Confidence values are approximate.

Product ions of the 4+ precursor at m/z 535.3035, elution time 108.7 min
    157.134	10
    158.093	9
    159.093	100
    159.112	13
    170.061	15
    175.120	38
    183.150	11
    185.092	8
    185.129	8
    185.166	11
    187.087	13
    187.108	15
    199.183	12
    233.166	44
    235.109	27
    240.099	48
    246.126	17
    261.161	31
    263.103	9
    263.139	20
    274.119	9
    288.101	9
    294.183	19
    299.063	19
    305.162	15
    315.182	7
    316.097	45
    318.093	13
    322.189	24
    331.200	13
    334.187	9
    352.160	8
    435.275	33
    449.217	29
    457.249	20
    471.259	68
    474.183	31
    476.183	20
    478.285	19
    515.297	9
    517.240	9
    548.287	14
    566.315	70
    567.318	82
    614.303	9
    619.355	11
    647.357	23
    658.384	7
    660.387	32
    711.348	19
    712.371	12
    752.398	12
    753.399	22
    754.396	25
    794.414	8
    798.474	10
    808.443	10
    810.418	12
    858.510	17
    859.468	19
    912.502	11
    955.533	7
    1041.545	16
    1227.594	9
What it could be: {"VSWKLIALWENNKVYFK": "confident"}
PTMs: none
Mass error: +5.8 ppm
Share of listed intensity explained: 24%
Cleavages seen: 8 of 16
Order not fixed by the main ion series: V1-S2, W3-I6, N11-V14, F16-K17
Fragment annotation:
    157.134	10 (none)
    158.093	9 (none)
    159.093	100 (immonium W)
    159.112	13 (a2)
    170.061	15 (none)
    175.120	38 (none)
    183.150	11 (none)
    185.092	8 (none)
    185.129	8 (none)
    185.166	11 (none)
    187.087	13 (none)
    187.108	15 (b2)
    199.183	12 (none)
    233.166	44 (none)
    235.109	27 (none)
    240.099	48 (none)
    246.126	17 (none)
    261.161	31 (none)
    263.103	9 (none)
    263.139	20 (none)
    274.119	9 (none)
    288.101	9 (none)
    294.183	19 (y2)
    299.063	19 (none)
    305.162	15 (none)
    315.182	7 (none)
    316.097	45 (none)
    318.093	13 (none)
    322.189	24 (none)
    331.200	13 (none)
    334.187	9 (none)
    352.160	8 (none)
    435.275	33 (none)
    449.217	29 (none)
    457.249	20 (y3)
    471.259	68 (y11+++)
    474.183	31 (none)
    476.183	20 (none)
    478.285	19 (none)
    515.297	9 (internal-SWKL)
    517.240	9 (none)
    548.287	14 (none)
    566.315	70 (none)
    567.318	82 (none)
    614.303	9 (y9++)
    619.355	11 (none)
    647.357	23 (none)
    658.384	7 (none)
    660.387	32 (none)
    711.348	19 (none)
    712.371	12 (none)
    752.398	12 (none)
    753.399	22 (none)
    754.396	25 (y12-NH3++)
    794.414	8 (none)
    798.474	10 (b7)
    808.443	10 (none)
    810.418	12 (none)
    858.510	17 (none)
    859.468	19 (none)
    912.502	11 (y7)
    955.533	7 (none)
    1041.545	16 (y8)
    1227.594	9 (y9)

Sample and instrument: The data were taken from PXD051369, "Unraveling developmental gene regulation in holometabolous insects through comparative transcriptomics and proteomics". The sample was sourced from Bombyx mori. The sample: material: whole animal; time: egg, freshly laid (white); stage: egg. The peptides result from digestion with trypsin. Instrument: Orbitrap Exploris 480; fragmentation: HCD.